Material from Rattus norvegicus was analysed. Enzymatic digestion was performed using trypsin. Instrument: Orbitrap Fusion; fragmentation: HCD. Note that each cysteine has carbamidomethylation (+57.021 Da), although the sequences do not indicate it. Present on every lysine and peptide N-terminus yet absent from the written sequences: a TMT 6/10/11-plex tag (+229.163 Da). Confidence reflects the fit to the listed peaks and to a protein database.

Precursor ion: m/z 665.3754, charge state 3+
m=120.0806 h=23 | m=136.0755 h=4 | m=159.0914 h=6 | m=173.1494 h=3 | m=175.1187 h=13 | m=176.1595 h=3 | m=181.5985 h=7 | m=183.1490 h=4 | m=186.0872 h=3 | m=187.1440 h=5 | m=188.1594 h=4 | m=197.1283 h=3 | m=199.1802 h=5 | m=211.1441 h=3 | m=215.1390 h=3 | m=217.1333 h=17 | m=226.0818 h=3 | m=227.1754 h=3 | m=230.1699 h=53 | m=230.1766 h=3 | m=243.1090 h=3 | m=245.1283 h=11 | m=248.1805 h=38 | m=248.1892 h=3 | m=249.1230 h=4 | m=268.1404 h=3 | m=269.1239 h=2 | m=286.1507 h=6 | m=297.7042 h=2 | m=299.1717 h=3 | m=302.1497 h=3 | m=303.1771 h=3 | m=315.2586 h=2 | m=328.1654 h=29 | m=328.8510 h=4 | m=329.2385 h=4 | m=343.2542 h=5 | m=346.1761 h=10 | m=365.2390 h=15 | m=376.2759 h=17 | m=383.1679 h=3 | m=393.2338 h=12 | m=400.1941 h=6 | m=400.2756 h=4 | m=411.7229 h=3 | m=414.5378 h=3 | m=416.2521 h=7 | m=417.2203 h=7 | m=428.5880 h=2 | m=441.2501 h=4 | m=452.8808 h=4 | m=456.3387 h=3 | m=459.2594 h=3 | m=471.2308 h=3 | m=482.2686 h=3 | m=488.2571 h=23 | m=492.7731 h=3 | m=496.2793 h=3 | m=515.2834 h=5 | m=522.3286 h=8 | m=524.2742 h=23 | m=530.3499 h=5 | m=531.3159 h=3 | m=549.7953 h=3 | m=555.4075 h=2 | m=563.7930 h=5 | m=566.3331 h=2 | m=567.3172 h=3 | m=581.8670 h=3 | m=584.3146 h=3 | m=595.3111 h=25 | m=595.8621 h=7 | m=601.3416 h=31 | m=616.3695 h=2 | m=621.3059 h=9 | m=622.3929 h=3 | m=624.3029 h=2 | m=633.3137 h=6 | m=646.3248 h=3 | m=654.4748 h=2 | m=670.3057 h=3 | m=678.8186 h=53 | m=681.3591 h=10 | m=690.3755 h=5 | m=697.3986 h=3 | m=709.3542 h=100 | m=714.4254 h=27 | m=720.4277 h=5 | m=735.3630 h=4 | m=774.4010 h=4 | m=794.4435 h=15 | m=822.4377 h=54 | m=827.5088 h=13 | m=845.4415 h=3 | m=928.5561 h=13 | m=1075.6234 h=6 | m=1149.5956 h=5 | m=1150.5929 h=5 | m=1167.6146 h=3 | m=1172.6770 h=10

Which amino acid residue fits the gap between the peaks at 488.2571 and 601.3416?
Taking the difference yields 113.0845, in agreement with leucine or isoleucine (L/I), residue mass 113.0841.

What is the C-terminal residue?
Residue: arginine (R).

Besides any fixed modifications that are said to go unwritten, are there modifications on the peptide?
No, there is none to report.

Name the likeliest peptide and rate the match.
#1 YMANLPFTLILANQR, 99%

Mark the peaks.
120.0806 (Imm-F) | 136.0755 (Imm-Y) | 175.1187 (y1) | 183.1490 (LP-CO internal) | 186.0872 (AN internal) | 187.1440 (TL-CO internal) | 197.1283 (TL-H2O internal) | 199.1802 (LI-CO internal) | 211.1441 (LP internal) | 215.1390 (TL internal) | 217.1333 (PF-CO internal) | 227.1754 (LI internal) | 230.1699 (intact tag) | 243.1090 (NQ internal) | 245.1283 (PF internal) | 249.1230 (FT internal) | 286.1507 (y2-NH3) | 299.1717 (ANL internal) | 303.1771 (y2) | 328.1654 (PFT-H2O internal) | 346.1761 (PFT internal) | 365.2390 (a1) | 393.2338 (b1) | 400.1941 (y3-NH3) | 417.2203 (y3) | 459.2594 (LPFT internal) | 471.2308 (y4-NH3) | 488.2571 (y4) | 496.2793 (a2) | 524.2742 (b2) | 567.3172 (a3) | 584.3146 (y5-NH3) | 595.3111 (b3) | 601.3416 (y5) | 681.3591 (a4) | 697.3986 (y6-NH3) | 709.3542 (b4) | 714.4254 (y6) | 794.4435 (a5) | 822.4377 (b5) | 827.5088 (y7) | 928.5561 (y8) | 1075.6234 (y9) | 1149.5956 (b8-H2O) | 1150.5929 (b8-H2O iso1) | 1167.6146 (b8) | 1172.6770 (y10)

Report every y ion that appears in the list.
y1, y2, y3, y4, y5, y6, y7, y8, y9 and y10.

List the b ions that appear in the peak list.
b1, b2, b3, b4, b5 and b8.

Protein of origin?
Rho GTPase-activating protein 5 (Arhgap5, A6HBI5), residues 690 to 704.